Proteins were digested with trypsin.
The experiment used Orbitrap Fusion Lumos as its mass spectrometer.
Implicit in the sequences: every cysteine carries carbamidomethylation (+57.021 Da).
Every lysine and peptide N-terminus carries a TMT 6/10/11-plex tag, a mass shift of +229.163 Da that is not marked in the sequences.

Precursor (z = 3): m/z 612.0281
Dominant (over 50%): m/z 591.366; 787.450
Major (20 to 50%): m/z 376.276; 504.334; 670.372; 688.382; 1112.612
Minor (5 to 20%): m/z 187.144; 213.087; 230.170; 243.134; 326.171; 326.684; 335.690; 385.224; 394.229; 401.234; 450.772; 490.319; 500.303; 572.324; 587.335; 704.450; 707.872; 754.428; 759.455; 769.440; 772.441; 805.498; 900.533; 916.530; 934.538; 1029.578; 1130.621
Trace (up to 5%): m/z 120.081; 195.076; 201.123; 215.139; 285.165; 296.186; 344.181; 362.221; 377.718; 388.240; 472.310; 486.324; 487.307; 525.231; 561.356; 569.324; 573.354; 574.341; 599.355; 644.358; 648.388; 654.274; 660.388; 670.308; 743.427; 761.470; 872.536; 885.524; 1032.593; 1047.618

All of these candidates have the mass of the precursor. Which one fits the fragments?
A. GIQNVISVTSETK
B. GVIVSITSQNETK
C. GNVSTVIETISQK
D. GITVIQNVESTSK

(C)
For the b and y ions, the match counts are 1 for A, 1 for B, 16 for C and 1 for D.

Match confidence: very high
Identified fragments: y_3 = 591.366, b_6 = 787.450, b_5 = 688.382, y_1 = 376.276, b_5-H2O = 670.372, y_2 = 504.334, b_9-H2O = 1112.612, b_7 = 900.533, y_5 = 805.498, y_4 = 704.450, tag ion = 230.170, y_6 = 934.538, b_8 = 1029.578, b_6-H2O = 769.440, b_4 = 587.335, a_6 = 759.455, int IET-H2O = 326.171, b_3 = 500.303, b_2 = 401.234, int TI-CO = 187.144, int IE = 243.134, b_9 = 1130.621, y_6-H2O = 916.530, int TI = 215.139, y_2-NH3 = 487.307, a_5 = 660.388, b_4-H2O = 569.324, y_3-NH3 = 574.341, y_3-H2O = 573.354, y_7 = 1047.618, a_3 = 472.310, int IET = 344.181, int TV = 201.123, y_2-H2O = 486.324, a_7 = 872.536, y_3++ = 296.186